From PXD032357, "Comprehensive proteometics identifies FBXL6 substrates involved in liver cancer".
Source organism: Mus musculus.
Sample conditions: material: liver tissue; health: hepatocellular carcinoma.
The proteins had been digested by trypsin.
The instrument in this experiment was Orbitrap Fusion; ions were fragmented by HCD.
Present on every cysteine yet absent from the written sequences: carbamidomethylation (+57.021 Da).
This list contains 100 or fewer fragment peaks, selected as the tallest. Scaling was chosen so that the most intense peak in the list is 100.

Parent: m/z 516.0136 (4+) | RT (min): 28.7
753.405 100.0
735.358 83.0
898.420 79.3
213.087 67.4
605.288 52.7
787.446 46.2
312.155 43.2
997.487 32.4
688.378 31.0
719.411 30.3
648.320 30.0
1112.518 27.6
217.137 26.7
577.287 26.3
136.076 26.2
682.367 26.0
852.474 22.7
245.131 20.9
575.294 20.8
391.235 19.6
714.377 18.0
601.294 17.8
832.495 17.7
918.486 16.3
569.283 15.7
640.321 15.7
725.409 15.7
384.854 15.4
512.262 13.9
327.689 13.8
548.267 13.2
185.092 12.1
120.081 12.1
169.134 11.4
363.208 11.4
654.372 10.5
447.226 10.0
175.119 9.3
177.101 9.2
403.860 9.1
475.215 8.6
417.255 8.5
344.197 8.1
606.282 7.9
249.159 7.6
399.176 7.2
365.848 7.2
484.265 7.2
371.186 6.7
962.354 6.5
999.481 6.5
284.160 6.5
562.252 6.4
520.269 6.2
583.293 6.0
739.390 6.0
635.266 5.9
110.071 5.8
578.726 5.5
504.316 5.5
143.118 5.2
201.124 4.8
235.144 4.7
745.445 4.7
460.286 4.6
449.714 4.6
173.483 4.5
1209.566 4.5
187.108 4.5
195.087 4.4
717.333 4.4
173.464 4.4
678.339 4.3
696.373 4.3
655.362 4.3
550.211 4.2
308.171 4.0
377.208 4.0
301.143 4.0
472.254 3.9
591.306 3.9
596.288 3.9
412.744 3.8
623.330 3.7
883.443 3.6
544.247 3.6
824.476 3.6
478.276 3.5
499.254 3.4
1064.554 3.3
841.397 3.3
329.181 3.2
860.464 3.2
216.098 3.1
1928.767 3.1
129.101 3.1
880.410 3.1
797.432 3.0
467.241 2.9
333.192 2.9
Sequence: GFGHIGIAVPDVYSACK(+114.04)R
Certainty: 99%
Modifications: a diglycine remnant of ubiquitin on K17; Molecular formula: C91H141N27O26S; Calculated monoisotopic mass: 2060.0262 Da; Precursor error: -0.4 ppm; Bond coverage: 14 of 17; Protein match: Lactoylglutathione lyase (Glo1, Q9CPU0); Location: 124-141; Protein's organism: Mus musculus; Order not shown by the fragments: G1-H4
Identified fragments:
imm. H	110.071
imm. F	120.081
imm. Y	136.076
y1+	175.119
a2+	177.101
int PD-CO	185.092
int GH	195.087
int PD	213.087
int GHI	308.171
int VPD	312.155
a4+	371.186
b8++	377.208
b4+	399.176
y9+++	403.860
y2+	417.255
y6++	449.714
int PDVY	475.215
a5+	484.265
b5+	512.262
int PDVYS	562.252
b6+	569.283
y3+	577.287
y9-H2O++	596.288
y9++	605.288
y4+	648.320
a7+	654.372
b7+	682.367
a8+	725.409
y5+	735.358
b8+	753.405
a9+	824.476
b9+	852.474
y6-H2O+	880.410
y6+	898.420
y7+	997.487
b11+	1064.554
y8+	1112.518
y9+	1209.566